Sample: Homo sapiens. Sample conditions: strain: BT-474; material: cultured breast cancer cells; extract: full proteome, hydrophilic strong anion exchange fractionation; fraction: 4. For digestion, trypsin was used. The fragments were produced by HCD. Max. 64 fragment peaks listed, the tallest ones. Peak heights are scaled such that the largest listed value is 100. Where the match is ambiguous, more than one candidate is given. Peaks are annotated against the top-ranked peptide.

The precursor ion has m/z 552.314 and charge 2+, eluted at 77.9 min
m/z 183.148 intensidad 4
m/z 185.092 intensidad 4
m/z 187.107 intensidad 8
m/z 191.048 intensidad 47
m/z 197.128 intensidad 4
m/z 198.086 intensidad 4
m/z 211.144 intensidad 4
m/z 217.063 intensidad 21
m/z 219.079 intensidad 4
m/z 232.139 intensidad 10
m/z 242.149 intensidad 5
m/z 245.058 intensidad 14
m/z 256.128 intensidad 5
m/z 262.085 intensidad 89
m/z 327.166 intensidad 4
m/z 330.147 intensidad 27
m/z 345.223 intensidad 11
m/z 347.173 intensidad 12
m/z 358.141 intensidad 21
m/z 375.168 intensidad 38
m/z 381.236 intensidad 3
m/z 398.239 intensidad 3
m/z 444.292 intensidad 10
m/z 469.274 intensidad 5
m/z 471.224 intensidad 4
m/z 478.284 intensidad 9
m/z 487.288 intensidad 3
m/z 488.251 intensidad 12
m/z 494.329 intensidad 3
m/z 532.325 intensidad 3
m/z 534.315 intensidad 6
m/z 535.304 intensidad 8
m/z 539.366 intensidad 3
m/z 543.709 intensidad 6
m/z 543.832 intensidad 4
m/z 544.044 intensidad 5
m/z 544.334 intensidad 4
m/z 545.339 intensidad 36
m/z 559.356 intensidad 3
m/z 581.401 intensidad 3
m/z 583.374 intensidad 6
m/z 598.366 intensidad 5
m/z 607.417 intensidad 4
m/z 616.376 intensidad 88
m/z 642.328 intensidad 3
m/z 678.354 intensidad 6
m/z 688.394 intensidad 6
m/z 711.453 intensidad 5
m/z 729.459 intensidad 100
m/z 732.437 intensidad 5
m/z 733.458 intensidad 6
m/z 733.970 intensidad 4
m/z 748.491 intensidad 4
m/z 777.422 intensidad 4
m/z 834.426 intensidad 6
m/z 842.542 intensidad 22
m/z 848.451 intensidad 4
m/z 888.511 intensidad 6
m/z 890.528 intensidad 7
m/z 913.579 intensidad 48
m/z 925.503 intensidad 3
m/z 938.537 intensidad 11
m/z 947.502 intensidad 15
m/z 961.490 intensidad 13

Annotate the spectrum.
b1 191.048, b2-CH4SO 198.086, y2 232.139, b2 262.085, y3 345.223, a3 347.173, b3 375.168, y4 444.292, b4 488.251, y5 545.339, y6-H2O 598.366, y6 616.376, b6-H2O 642.328, y7-H2O 711.453, y7 729.459, y8 842.542, y9 913.579

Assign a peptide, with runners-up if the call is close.
#1 [Carbamyl]-M[Oxidation]ALLATVLGR - 99%

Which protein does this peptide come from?
Multifunctional protein CAD (CAD, P27708), residues 2215 to 2224.

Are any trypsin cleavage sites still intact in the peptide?
No missed cleavages.

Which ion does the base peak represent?
The signal at m/z 729.459 is annotated y7: the last 7 residues (LATVLGR), charge 1+.

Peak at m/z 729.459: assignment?
mz=729.459; ion=y7; description=the last 7 residues (LATVLGR), charge 1+